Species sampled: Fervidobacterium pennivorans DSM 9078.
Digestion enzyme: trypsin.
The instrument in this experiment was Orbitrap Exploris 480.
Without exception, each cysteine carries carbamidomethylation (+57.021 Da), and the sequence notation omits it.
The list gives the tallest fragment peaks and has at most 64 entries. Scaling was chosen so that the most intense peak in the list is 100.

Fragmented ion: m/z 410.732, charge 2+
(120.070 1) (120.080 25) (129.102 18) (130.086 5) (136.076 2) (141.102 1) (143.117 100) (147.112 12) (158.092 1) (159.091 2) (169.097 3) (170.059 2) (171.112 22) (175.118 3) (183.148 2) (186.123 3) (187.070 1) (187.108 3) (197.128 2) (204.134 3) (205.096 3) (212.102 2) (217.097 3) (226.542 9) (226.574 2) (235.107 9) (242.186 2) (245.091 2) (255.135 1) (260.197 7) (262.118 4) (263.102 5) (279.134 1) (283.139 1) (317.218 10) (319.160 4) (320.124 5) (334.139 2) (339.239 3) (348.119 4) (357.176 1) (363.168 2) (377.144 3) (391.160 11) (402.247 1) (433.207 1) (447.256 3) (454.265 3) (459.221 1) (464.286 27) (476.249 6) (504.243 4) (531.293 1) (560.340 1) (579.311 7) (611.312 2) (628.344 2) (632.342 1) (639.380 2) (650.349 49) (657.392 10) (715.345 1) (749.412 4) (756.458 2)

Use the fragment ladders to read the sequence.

The 2+ precursor at m/z 410.732 corresponds to a neutral mass of 819.449 Da.

In the y series, reading runs from the C-terminus and begins at water plus a proton (19.018):
y1 147.112: +128.094 = K
y2 260.197: +113.085 = L/I
y3 317.218: +57.021 = G
y4 464.286: +147.068 = F
y5 579.311: +115.025 = D
y6 650.349: +71.038 = A
y7 749.412: +99.063 = V
MH+ exceeds the last y ion by 71.04, corresponding to A

Beginning at a proton (1.007), read the b ions from the N-terminus:
b2 171.112: +170.105 = a gap that may be A + V, or G + L/I (this step gives no order)
b? 357.176: +186.064 = a gap that may be W, or A + D, or E + G (this step gives no order)
b? 504.243: +147.067 = F
Subtracting water and the last b ion from MH+: 298.20 = residues not identified by this step

It matches AVADFGLK, which is 819.449 Da by calculation. Telling L from I takes more than these masses.

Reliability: confident, 99%
Ion assignments:
147.112	y1+
260.197	y2+
317.218	y3+
464.286	y4+
579.311	y5+
650.349	y6+
749.412	y7+
171.112	b2+
357.176	b4+
504.243	b5+
129.102	y1-H2O+
130.086	y1-NH3+
242.186	y2-H2O+
447.256	y4-NH3+
632.342	y6-H2O+
143.117	a2+
476.249	a5+
187.070	internal AD
205.096	internal FG
235.107	internal DF-CO
263.102	internal DF
320.124	internal DFG
334.139	internal ADF
391.160	internal ADFG
433.207	internal VADF
120.080	imm(F)
Probably co-isolated: VDFNVPLKDGK [z=3] - y2+ 204.134, y3+ 319.160, y5+ 560.340, y6+ 657.392, y7+ 756.458